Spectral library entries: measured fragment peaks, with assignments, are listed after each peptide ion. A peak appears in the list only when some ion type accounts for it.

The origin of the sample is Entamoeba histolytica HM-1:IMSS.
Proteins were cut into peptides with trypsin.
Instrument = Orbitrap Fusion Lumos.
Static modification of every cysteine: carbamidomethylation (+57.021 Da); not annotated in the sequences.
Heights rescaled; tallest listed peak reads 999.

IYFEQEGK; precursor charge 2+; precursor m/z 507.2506
```text
* 120.081 -> 364 imm F;
* 129.102 -> 336 y1-H2O;
* 130.086 -> 115 y1-NH3;
* 136.076 -> 999 imm Y;
* 147.113 -> 197 y1;
* 186.124 -> 30 y2-H2O;
* 204.134 -> 128 y2;
* 240.098 -> 91 internal-EQ-H2O;
* 249.124 -> 29 internal-FE-CO;
* 249.160 -> 662 a2;
* 258.108 -> 98 internal-EQ;
* 277.119 -> 59 internal-FE;
* 277.155 -> 154 b2;
* 283.143 -> 81 internal-YF-CO;
* 311.139 -> 35 internal-YF;
* 315.166 -> 78 y3-H2O;
* 333.177 -> 105 y3;
* 387.151 -> 27 internal-EQE;
* 405.177 -> 75 internal-FEQ;
* 443.225 -> 70 y4-H2O;
* 444.208 -> 126 y4-NH3;
* 461.236 -> 130 y4;
* 534.218 -> 48 internal-FEQE;
* 572.269 -> 73 y5-H2O;
* 590.277 -> 188 y5;
* 737.346 -> 739 y6;
* 900.408 -> 382 y7
```
Confidence: high

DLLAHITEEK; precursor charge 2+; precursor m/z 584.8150
```text
* 129.102 -> 757 y1-H2O;
* 130.086 -> 276 y1-NH3;
* 147.113 -> 414 y1;
* 187.144 -> 128 internal-IT-CO;
* 197.128 -> 58 internal-IT-H2O;
* 201.123 -> 999 a2;
* 209.103 -> 94 internal-AH;
* 215.139 -> 62 internal-IT;
* 223.156 -> 61 internal-HI-CO;
* 229.118 -> 681 b2;
* 251.150 -> 88 internal-HI;
* 258.145 -> 208 y2-H2O;
* 276.155 -> 211 y2;
* 322.187 -> 173 internal-LAH;
* 342.202 -> 174 b3;
* 378.698 -> 236 y6++;
* 387.187 -> 56 y3-H2O;
* 414.217 -> 134 y7++;
* 470.758 -> 188 y8++;
* 481.241 -> 58 internal-HITE;
* 506.245 -> 282 y4;
* 522.302 -> 77 a5;
* 527.301 -> 57 y9++;
* 550.299 -> 170 b5;
* 619.331 -> 252 y5;
* 663.387 -> 98 b6;
* 738.375 -> 63 y6-H2O;
* 756.388 -> 444 y6;
* 809.416 -> 59 y7-H2O;
* 827.424 -> 599 y7;
* 893.472 -> 104 b8;
* 940.509 -> 277 y8;
* 1022.513 -> 62 b9
```
Confidence: high

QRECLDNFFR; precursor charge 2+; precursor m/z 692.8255
```text
* 158.093 -> 123 y1-NH3;
* 175.119 -> 652 y1;
* 268.140 -> 109 b2-NH3;
* 285.167 -> 102 b2;
* 305.161 -> 120 y2-NH3;
* 583.299 -> 524 y4;
* 683.819 -> 999 precursor-H2O++;
* 698.321 -> 149 y5;
* 802.350 -> 405 b6;
* 916.390 -> 145 b7;
* 971.438 -> 128 y7;
* 1063.461 -> 121 b8;
* 1100.473 -> 163 y8;
* 1182.533 -> 94 a9;
* 1210.530 -> 96 b9
```
Confidence: high